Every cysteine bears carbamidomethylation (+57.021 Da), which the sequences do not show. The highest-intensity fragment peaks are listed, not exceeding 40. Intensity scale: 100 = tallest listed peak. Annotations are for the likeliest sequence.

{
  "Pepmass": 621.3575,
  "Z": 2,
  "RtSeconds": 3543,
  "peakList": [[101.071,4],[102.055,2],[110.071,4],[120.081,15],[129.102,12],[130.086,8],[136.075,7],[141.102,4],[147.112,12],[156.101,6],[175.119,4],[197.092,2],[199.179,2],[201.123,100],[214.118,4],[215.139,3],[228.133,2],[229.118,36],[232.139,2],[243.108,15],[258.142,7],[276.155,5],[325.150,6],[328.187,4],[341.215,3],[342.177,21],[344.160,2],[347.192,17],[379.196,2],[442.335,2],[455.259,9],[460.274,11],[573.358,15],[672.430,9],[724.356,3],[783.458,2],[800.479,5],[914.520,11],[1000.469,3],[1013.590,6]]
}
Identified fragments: y1 at 147.112 | y2 at 276.155 | y3 at 347.192 | y4 at 460.274 | y5 at 573.358 | y6 at 672.430 | y7 at 800.479 | y8 at 914.520 | y9 at 1013.590 | b2 at 229.118 | b3 at 328.187 | y1-H2O at 129.102 | y1-NH3 at 130.086 | y2-H2O at 258.142 | y7-NH3 at 783.458 | a2 at 201.123 | int VN at 214.118 | int QV at 228.133 | int NQ at 243.108 | int QVL at 341.215 | int VNQ at 342.177 | int IVNQ at 455.259 | Q immonium at 101.071 | E immonium at 102.055
Candidates: {"DIVNQVLIAEK": 0.99}
Modified residues: none; Calculated mass: 1240.7027 Da; Precursor mass error: -1.8 ppm; Intensity explained: 82%; Bond coverage: 9 of 10; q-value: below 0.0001; Protein match: Band 7 domain-containing protein (HMPREF9195_00007, A0AA87TFV9); Position in protein: 282-292; Observed mass: 1240.700 Da

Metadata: Proteins were cut into peptides with trypsin. The experiment used Q Exactive as its mass spectrometer.